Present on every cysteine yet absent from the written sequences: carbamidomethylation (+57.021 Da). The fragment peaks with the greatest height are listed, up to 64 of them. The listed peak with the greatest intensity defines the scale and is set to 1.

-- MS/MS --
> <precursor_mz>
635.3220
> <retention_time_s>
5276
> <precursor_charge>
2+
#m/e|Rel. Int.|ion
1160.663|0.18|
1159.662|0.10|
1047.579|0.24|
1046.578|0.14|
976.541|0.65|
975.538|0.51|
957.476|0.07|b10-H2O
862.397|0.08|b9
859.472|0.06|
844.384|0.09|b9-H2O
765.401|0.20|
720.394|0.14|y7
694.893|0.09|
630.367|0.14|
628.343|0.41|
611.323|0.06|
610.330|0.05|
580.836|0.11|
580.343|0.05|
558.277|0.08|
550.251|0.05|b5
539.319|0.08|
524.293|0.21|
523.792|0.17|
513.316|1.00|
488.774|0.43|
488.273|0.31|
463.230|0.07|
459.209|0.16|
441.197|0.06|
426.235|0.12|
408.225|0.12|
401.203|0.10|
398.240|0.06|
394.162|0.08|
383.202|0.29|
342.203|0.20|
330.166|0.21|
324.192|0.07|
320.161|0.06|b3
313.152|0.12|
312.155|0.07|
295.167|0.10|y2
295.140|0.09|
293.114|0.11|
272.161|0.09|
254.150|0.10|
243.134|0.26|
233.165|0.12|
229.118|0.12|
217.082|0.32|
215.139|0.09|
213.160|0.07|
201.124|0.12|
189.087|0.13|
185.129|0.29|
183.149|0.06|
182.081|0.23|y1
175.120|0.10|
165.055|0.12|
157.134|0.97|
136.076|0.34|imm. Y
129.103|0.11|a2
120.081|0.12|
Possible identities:
#1 GVYETPGGTILY - 0.85
PTMs: none; Monoisotopic mass: 1268.6289 Da; Bonds covered: 5 of 11; Neutral mass: 1268.629 Da; Specificity: one end was not made by the enzyme; Stretches of unproven order: G1-Y3, E4-T5, P6-T9

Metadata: The sample analysed here came from Moorella thermoacetica ATCC 39073. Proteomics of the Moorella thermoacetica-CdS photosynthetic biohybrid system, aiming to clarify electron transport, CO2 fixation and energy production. Digestion protease: trypsin. Mass spectrometer: Orbitrap Fusion Lumos. Fragmentation method: HCD.